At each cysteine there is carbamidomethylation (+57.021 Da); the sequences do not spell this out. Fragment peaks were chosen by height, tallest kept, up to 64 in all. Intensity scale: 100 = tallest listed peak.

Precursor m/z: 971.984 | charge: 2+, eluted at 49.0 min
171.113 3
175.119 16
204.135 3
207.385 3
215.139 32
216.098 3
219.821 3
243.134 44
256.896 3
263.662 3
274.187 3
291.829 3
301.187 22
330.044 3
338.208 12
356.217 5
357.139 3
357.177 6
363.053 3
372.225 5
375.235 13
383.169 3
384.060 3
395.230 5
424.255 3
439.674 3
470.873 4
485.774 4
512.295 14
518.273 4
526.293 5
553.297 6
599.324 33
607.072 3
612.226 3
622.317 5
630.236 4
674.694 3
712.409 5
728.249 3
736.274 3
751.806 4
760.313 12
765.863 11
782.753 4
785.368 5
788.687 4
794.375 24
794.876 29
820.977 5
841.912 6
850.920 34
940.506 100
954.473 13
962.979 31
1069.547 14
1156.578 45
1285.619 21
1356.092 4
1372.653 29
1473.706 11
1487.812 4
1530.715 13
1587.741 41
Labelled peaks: 175.119 (y1 +R), 274.187 (y2 +V), 375.235 (y3 +T), 512.295 (y4 +H), 599.324 (y5 +S), 712.409 (y6 +L), 940.506 (y8 +PM), 1069.547 (y9 +E), 1156.578 (y10 +S), 1285.619 (y11 +E), 1372.653 (y12 +S), 1473.706 (y13 +T), 1530.715 (y14 +G), 765.863 (y14++), 1587.741 (y15 +G), 794.375 (y15++), 850.920 (y16++ +I), 243.134 (b2 +EI), 356.217 (b3 +I), 785.368 (y15-H2O++), 841.912 (y16-H2O++), 338.208 (b3-H2O), 395.230 (b4-H2O), 553.297 (b6-H2O), 215.139 (a2), 962.979 (prec-H2O++), 171.113 (IG internal), 216.098 (GGT internal), 794.876 (y15++ isotope)
Best candidate: EIIGGTSESEPMLSHTVR, firm
PTMs: none
Formula: C81H135N23O30S
Explained intensity: 79%
Protein match: ORC ubiquitin ligase 1 (OBI1, Q5W0B1)
Taxon: Homo sapiens
Observed mass: 1941.953 Da

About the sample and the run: This one is from Homo sapiens. Conditions of this sample: strain: A549; material: cells; treatment: TNF-alpha; extract: FLAG-TNF receptor complex pull-down, in-gel digestion; method: SILAC labelling; fraction: 4. Enzyme: trypsin. Precursor fragmentation: HCD.